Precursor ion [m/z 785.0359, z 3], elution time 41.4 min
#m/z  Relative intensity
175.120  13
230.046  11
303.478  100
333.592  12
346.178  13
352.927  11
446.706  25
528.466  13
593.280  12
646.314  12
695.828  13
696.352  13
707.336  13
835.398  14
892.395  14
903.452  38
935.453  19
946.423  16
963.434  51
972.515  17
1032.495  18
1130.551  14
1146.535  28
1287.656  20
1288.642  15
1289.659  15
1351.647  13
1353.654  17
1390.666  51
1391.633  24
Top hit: HQQAQAGNGAPFNEGSLDDIQR - strong, 90%
Modified residues: none | Calculated mass: 2352.0843 Da | Backbone bonds with an ion: 8 of 21 | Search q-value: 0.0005 | Protein match: Signal transducer and transcription activator (Stat92E, Q24151) | Position in protein: 271-292
Ions assigned:
- y1, 175.120
- b9 2+, 446.706
- b5, 593.280
- y5, 646.314
- y12 2+, 695.828
- b9, 892.395
- y8, 903.452
- b10-NH3, 946.423
- b10, 963.434
- y9, 1032.495
- y10, 1146.535
- y12, 1390.666

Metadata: Sample from Drosophila melanogaster. Cells were separated with a subcellular protein fractionation kit with an adapted MNase step, then digested by iST with SP3. Peptides were run on nanoLC C18 with a 50-min gradient and DDA on a Q Exactive HF or Orbitrap Exploris 480. Sample conditions: material: cultured cells; medium: Schneider's Drosophila medium; time: 48 h. For digestion, trypsin was used. Instrument used: Q Exactive HF. Fragmentation used: HCD.